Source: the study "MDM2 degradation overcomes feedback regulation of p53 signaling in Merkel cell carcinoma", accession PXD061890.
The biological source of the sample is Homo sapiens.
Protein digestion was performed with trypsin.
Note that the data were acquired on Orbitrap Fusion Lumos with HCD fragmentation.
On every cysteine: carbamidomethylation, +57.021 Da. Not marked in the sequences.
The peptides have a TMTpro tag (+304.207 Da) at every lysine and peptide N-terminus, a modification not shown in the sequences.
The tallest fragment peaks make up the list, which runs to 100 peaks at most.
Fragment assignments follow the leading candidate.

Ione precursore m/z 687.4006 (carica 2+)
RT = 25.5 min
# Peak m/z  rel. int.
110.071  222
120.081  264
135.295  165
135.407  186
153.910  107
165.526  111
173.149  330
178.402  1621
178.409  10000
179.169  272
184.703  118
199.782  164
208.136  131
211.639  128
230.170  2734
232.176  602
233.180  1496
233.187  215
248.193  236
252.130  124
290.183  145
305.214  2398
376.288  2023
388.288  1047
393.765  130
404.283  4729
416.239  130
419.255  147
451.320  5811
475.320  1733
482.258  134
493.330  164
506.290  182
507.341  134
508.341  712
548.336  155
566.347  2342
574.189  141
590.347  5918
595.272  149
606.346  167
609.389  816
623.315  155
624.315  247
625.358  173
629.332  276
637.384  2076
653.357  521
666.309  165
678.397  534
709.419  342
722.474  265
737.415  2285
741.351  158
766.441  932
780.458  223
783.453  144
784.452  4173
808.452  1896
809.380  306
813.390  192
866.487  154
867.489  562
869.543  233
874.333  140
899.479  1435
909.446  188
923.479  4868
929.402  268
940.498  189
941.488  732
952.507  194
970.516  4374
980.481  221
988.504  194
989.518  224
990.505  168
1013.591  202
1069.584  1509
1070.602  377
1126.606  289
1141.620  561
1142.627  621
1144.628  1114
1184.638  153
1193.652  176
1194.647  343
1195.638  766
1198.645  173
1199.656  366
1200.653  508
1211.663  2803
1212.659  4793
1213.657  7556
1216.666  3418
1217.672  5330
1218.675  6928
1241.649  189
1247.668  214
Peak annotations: y1 +K at 451.320; y2 +D at 566.347; y3 +A at 637.384; y4 +F at 784.452; y5 +D at 899.479; y6 +A at 970.516; b1 +V at 404.283; b2 +A at 475.320; b3 +D at 590.347; b4 +F at 737.415; b5 +A at 808.452; b6 +D at 923.479; y2-18 at 548.336; y4-18 at 766.441; y6-18 at 952.507; a1 at 376.288; a4 at 709.419; a5 at 780.458; p-18^2 at 678.397; F immonium at 120.081; tag ion at 305.214
Peptide: VADFADK
Match probability: 99%
Modifications: only the fixed ones | Elemental formula: C50[13C]14H102N10[15N]4O18 | Calculated mass: 1372.7848 Da | Precursor mass error: +1.4 ppm | Protein match: ATP synthase peripheral stalk subunit b, mitochondrial (ATP5PB, P24539) | Taxon: Homo sapiens | Precursor neutral mass: 1372.787 Da | Peptide ends: one end was not made by the enzyme